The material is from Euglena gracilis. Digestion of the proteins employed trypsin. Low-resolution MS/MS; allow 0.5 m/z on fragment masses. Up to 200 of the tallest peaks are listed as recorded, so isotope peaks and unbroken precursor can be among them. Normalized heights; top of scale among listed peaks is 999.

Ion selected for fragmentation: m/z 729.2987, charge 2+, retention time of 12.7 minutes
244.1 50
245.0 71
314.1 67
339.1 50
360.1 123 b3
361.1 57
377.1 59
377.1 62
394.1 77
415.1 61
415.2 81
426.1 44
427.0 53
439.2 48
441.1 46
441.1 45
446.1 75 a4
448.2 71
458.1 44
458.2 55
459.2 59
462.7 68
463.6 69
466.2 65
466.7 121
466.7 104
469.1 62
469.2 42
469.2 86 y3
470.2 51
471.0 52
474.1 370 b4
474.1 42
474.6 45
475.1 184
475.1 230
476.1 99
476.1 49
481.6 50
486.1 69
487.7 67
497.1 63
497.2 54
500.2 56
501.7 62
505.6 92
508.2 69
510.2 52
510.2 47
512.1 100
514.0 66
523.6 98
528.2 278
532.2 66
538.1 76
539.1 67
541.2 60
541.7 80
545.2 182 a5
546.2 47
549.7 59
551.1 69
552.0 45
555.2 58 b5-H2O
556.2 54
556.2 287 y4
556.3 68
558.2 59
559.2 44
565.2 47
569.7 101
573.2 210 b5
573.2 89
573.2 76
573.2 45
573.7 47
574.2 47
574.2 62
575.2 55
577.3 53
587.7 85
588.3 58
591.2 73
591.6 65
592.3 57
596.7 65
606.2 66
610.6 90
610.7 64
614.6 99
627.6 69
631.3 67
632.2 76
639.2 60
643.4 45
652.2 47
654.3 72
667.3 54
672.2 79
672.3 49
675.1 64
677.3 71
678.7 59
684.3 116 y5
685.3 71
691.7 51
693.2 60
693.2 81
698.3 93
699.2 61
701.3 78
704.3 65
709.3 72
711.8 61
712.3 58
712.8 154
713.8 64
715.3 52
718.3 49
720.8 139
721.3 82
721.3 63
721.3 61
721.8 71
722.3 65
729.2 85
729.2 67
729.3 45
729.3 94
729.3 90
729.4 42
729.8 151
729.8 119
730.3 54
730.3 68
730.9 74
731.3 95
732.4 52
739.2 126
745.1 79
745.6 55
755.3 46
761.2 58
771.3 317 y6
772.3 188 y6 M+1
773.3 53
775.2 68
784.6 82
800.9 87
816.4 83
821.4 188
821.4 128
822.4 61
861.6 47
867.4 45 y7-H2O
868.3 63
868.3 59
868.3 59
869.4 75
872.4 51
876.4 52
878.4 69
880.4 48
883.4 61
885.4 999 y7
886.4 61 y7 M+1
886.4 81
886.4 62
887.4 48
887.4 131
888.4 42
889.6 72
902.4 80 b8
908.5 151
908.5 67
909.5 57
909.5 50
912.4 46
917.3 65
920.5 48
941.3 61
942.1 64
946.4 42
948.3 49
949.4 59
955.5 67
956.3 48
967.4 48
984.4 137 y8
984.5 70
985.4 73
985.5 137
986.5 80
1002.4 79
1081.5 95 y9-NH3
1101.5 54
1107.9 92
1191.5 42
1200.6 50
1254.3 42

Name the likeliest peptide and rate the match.
DDENVNSQSFM[Oxidation]R
How sure: very strong, 99%
Next best: none

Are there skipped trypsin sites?
There are none.

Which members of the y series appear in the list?
y3, y4, y5, y6, y7 and y8.